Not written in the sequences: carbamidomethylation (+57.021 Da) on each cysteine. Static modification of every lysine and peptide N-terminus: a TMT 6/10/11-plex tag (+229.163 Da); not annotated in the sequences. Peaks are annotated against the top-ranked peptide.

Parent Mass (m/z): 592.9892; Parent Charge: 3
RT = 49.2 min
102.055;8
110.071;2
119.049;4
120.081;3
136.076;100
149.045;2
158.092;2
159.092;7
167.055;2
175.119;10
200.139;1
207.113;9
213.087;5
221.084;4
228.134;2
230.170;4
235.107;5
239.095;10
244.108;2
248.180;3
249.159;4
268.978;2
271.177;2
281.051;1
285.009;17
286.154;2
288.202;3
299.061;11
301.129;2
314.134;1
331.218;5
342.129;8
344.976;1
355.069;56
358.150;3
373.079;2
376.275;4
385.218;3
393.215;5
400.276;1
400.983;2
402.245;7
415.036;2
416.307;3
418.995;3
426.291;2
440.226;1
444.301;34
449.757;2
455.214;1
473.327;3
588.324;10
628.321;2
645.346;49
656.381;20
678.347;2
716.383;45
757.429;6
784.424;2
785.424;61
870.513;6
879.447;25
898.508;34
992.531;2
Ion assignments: 175.119 is y1, 288.202 is y2, 402.245 is y3, 588.324 is y4, 645.346 is y5, 716.383 is y6, 879.447 is y7, 440.226 is y7++, 992.531 is y8, 331.218 is b1, 444.301 is b2, 656.381 is b4, 785.424 is b5, 898.508 is b6, 158.092 is y1-NH3, 271.177 is y2-NH3, 385.218 is y3-NH3, 286.154 is y4-NH3++, 628.321 is y5-NH3, 426.291 is b2-H2O, 416.307 is a2, 757.429 is a5, 870.513 is a6, 200.139 is int NL-CO, 207.113 is int YA-CO, 213.087 is int PD, 228.134 is int NL, 235.107 is int YA, 244.108 is int GW, 301.129 is int WN, 342.129 is int PDE, 358.150 is int GWN, 455.214 is int IPDE, 102.055 is Imm-E, 136.076 is Imm-Y, 159.092 is Imm-W, 230.170 is intact tag
Ranking:
1) TIPDELYAGWNLR: almost certain
Chemical formula: C79[13C]4H126N19[15N]O23; Precursor error: +2.7 ppm; Bonds covered: 11 of 12; Measured neutral mass: 1775.946 Da

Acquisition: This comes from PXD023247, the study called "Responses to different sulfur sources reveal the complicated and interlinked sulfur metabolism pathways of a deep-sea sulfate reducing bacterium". Species: Oceanidesulfovibrio marinus. Sample conditions: run type: fraction series; strain: CS1; material: cells. The digestion used trypsin. Instrument: Q Exactive Plus, HCD.